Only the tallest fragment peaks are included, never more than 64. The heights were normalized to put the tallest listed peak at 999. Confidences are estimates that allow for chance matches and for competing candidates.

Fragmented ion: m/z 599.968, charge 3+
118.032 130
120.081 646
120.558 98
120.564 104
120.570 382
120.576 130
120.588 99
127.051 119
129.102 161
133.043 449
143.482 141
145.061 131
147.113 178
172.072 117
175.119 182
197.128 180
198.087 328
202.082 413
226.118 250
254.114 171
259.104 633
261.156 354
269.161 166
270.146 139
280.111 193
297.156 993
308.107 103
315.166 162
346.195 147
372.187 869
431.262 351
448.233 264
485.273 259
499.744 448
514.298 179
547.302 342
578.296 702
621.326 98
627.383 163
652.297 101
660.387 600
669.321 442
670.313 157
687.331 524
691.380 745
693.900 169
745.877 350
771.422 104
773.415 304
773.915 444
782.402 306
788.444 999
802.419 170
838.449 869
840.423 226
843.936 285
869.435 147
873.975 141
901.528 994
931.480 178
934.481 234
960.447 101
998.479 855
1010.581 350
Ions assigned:
y(1)	147.113
y(2)	261.156
y(4)	431.262
y(5)	578.296
y(6)	691.380
y(6)^2+	346.195
y(7)	838.449
y(8)	998.479
y(8)^2+	499.744
b(1)	145.061
b(2)	259.104
b(3)	372.187
b(4)	485.273
b(6)	687.331
b(8)	960.447
y(1)-H2O	129.102
y(5)-CH4SO	514.298
y(6)-CH4SO	627.383
y(8)-CH4SO	934.481
b(6)-H2O	669.321
b(7)-H2O	782.402
int. C[Carbamidomethyl]F-CO	280.111
int. C[Carbamidomethyl]F	308.107
imm. F	120.081
imm. C(cam)	133.043
Shortlist:
- [Carbamidomethyl]-SNILDSIC[Carbamidomethyl]FIM[Oxidation]GINK 70%
- SNILD[Carbamidomethyl]SIC[Carbamidomethyl]FIM[Oxidation]GINK 5%

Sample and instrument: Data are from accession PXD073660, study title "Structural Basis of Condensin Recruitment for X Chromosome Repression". Species sampled: Caenorhabditis elegans. Digest: trypsin. MS/MS acquired on Orbitrap Ascend.